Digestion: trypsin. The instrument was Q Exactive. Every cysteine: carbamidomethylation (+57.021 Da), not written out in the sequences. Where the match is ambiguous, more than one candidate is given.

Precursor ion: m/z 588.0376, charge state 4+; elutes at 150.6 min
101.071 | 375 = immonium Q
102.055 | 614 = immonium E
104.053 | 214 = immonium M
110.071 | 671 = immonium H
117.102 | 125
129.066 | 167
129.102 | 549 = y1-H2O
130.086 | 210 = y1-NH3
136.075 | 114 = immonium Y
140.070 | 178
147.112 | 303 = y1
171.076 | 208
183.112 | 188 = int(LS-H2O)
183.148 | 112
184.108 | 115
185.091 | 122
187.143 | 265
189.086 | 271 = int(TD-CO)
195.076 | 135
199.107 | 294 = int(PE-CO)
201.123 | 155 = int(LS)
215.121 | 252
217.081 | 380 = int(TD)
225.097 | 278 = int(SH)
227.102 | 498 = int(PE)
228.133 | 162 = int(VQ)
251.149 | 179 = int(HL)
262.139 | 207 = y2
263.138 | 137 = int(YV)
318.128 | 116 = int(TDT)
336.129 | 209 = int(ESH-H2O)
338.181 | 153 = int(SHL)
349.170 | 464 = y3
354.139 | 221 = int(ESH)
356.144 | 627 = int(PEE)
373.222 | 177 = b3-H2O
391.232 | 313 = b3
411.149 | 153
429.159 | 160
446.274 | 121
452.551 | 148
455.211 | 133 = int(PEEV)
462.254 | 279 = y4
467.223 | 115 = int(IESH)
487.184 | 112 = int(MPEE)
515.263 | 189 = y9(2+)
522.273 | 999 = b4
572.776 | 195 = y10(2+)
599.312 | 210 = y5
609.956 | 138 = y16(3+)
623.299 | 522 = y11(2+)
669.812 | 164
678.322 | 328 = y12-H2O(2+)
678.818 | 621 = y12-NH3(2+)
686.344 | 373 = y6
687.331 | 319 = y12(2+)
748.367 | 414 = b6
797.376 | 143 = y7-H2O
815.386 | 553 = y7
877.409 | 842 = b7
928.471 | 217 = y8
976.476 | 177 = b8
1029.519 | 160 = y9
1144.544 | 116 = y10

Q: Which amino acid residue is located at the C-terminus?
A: It is lysine (K).

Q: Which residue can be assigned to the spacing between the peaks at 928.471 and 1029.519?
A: The distance between the peaks is 101.048, which fits the residue mass of threonine (T), 101.048.

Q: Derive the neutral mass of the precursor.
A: Result 2348.121 Da; calc: (m/z − 1.00728) × 4.

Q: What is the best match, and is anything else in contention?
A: KYVMPEEVQTDTIESHLSDK
ID confidence: secure

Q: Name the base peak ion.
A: Peak m/z 522.273 -> b4: the first 4 residues (KYVM), charge 1+.